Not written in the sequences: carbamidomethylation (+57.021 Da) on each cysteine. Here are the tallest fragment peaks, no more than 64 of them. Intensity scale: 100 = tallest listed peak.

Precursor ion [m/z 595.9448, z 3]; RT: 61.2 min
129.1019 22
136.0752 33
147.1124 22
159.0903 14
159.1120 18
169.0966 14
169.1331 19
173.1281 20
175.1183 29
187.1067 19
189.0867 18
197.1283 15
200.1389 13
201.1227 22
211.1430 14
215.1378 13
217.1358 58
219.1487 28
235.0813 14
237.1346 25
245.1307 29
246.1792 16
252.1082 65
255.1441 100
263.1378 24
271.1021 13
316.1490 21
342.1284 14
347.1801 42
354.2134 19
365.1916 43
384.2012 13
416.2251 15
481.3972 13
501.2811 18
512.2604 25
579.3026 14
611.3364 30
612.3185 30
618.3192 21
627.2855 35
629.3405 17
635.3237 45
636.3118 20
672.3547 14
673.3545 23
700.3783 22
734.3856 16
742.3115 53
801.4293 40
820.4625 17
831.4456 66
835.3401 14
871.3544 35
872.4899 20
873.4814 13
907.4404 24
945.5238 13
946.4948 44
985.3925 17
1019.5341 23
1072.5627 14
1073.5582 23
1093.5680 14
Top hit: HNLFDDENTAQFVHV (0.99)
Modified residues: none | Calculated mass: 1784.8118 Da | Error: +0.4 ppm | Bonds covered: 12 of 14 | Taxon: Homo sapiens
Assigned peaks:
- 235.0813: b2-17
- 237.1346: y2-18
- 252.1082: b2
- 255.1441: y2
- 347.1801: b3-18
- 354.2134: y3
- 365.1916: b3
- 384.2012: int. FVH
- 501.2811: y4
- 512.2604: b4
- 612.3185: y5-17
- 627.2855: b5
- 629.3405: y5
- 700.3783: y6
- 742.3115: b6
- 801.4293: y7
- 871.3544: b7
- 985.3925: b8

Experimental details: Sample species: Homo sapiens. Sample conditions: material: saliva. Proteolysis: trypsin. Acquisition details: instrument Q Exactive, fragmentation HCD.